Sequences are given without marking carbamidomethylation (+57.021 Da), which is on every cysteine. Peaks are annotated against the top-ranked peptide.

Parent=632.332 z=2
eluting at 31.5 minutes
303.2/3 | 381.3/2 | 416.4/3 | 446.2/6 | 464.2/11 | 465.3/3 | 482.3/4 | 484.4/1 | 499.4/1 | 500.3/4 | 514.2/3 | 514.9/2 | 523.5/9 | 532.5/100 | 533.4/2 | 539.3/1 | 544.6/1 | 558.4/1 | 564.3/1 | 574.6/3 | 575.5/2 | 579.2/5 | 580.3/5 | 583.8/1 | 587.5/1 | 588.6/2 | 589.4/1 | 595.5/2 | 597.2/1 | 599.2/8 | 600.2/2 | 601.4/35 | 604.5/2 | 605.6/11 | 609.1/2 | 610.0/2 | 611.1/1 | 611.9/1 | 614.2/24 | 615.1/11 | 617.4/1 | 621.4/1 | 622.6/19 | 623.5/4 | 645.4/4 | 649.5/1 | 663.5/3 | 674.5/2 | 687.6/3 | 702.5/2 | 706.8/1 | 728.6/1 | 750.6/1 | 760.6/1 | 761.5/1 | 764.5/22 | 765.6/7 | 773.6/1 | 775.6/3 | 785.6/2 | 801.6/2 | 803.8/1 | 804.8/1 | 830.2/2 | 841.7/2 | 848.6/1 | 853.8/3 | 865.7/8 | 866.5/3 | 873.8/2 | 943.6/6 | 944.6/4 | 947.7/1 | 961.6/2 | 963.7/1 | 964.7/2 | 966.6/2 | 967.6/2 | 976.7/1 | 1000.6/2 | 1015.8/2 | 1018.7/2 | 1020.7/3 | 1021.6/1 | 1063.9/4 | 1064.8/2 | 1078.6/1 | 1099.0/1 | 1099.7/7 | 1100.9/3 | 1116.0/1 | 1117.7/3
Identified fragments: 303.2 -> y3 +GVK | 416.4 -> y4 +I | 601.4 -> y6 +GQ | 764.5 -> y7 +Y | 865.7 -> y8 +T | 1063.9 -> y10 +PT | 532.5 -> y10^2 | 500.3 -> b5 | 663.5 -> b6 +Y | 961.6 -> b9 +GQI | 523.5 -> y10-18^2 | 482.3 -> b5-18 | 645.4 -> b6-18 | 943.6 -> b9-18 | 1099.7 -> b11-18 | 765.6 -> y7 13C | 866.5 -> y8 13C | 1064.8 -> y10 13C | 1100.9 -> b11-18 13C
ID: EAPTTYGQIGVK 0.99
Modifications: none
Elemental formula: C56H90N14O19
Calculated monoisotopic mass: 1262.6507 Da
Matched intensity: 52%
Bond coverage: 6 of 11
From protein: Small ribosomal subunit protein uS3 (rpsC, Q6MSN1)
Observed mass: 1262.649 Da
Cleavage: one end was not made by the enzyme

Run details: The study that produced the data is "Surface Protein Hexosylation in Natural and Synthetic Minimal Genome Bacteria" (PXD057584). The study's record names Mycoplasmoides genitalium G37 and Mycoplasma mycoides subsp. capri str. GM12. The peptides come from proteins digested with trypsin. The peptides were measured on LTQ Orbitrap Velos Pro. Fragment masses are of low resolution, good to about 0.5 m/z.